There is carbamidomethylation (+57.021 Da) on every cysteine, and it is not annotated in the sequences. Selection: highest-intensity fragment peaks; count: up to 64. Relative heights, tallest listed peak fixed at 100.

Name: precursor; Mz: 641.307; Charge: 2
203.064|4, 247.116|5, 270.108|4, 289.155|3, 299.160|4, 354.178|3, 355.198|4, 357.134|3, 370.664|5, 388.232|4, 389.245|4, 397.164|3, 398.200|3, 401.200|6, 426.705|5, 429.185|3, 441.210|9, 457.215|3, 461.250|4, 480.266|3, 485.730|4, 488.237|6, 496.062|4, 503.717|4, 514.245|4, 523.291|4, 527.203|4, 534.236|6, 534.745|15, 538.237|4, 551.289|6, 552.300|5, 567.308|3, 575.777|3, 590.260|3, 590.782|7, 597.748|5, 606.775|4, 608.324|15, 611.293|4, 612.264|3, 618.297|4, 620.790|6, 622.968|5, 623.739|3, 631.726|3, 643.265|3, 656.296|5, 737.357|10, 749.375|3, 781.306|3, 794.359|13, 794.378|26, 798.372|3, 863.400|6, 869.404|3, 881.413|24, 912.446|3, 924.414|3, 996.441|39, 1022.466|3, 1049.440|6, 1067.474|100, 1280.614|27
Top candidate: TIADSGEGYVNR
ID confidence: firm, 99%
Other contenders: none
Molecular formula: C53H84N16O21
Monoisotopic mass: 1280.5997 Da
Matched intensity: 55%
Cleavages seen: 9 of 11
Measured neutral mass: 1280.599 Da
Stretches of unproven order: V10-R12
Matched peaks: 388.232 y3; 551.289 y4; 608.324 y5; 737.357 y6; 794.378 y7; 881.413 y8; 441.210 y8²⁺; 996.441 y9; 1067.474 y10; 534.236 y10²⁺; 590.782 y11²⁺; 401.200 b4; 488.237 b5; 863.400 y8-H2O; 656.296 b7-H2O; 203.064 internal-DS

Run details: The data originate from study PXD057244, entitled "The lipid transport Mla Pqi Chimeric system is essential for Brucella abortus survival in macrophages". The sample was sourced from Brucella abortus. Protease for the digest: trypsin. Analysis was carried out on timsTOF Pro.